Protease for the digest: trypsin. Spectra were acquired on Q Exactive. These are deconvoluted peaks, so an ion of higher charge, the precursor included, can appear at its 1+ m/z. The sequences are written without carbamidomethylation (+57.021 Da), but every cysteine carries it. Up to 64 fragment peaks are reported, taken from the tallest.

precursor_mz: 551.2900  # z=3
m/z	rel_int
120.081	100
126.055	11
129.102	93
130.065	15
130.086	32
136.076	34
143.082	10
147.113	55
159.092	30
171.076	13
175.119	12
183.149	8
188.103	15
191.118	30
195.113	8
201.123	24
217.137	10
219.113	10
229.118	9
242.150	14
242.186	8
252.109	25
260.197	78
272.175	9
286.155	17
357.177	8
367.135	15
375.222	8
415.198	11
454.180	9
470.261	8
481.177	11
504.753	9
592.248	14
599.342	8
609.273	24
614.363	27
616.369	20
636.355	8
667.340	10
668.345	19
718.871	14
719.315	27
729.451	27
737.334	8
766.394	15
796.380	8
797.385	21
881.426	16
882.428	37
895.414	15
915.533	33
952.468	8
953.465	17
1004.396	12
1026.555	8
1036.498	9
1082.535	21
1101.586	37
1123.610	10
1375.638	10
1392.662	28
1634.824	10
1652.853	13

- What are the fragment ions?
  147.113 is y1 +K | 260.197 is y2 +L | 375.222 is y3 +D | 616.369 is y5 +QL | 729.451 is y6 +L | 915.533 is y7 +W | 252.109 is b2 +HN | 367.135 is b3 +D | 481.177 is b4 +N | 609.273 is b5 +K | 737.334 is b6 +Q | 1036.498 is b8 +WL | 1392.662 is b11 +QLD | 129.102 is y1-H2O | 130.086 is y1-NH3 | 242.186 is y2-H2O | 599.342 is y5-NH3 | 1026.555 is y8-NH3 | 592.248 is b5-NH3 | 719.315 is b6-H2O | 1375.638 is b11-NH3 | 357.177 is int(QLD) | 470.261 is int(LQLD) | 159.092 is immonium W

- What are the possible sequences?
  HNDNKQWLQLDLK (99%)

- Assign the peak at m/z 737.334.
  The peak at m/z 737.334 belongs to b6, i.e. the first 6 residues (HNDNKQ), charge 1+.